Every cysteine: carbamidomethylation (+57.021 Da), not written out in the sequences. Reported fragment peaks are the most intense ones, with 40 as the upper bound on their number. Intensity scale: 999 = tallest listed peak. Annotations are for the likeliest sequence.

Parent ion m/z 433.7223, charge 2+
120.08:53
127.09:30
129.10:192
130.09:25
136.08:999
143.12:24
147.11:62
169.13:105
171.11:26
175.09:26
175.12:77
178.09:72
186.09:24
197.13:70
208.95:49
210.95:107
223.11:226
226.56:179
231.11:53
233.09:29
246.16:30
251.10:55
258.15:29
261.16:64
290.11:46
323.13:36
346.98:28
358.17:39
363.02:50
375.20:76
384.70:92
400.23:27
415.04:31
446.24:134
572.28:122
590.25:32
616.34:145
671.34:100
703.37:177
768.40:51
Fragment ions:
147.11,y1 +K
261.16,y2 +N
375.20,y3 +N
446.24,y4 +A
616.34,y6 +GL
703.37,y7 +S
251.10,b2 +YS
129.10,y1-H2O
130.09,y1-NH3
358.17,y3-NH3
233.09,b2-H2O
290.11,b3-H2O
223.11,a2
143.12,internal GL-CO
171.11,internal GL
186.09,internal AN
258.15,internal SGL
136.08,Y immonium
Best hit: YSGLANNK
Confidence in the match: almost certain
Elemental formula: C37H59N11O13 | Calculated monoisotopic mass: 865.4294 Da | Error: +0.8 ppm | Bond coverage: 6 of 7 | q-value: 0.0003 | Precursor neutral mass: 865.430 Da | Stretches of unproven order: G3-L4
Another precursor seems to contribute: VPVGDQPR/2 at m/z 434.24, with y1 175.12, b2 197.13, y3 400.23, y5 572.28, y6 671.34, y7 768.40

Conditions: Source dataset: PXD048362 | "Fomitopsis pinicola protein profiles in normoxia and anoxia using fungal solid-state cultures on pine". organism=Fomitopsis pinicola. Proteins were cut into peptides with trypsin. Recorded on Orbitrap Exploris 480.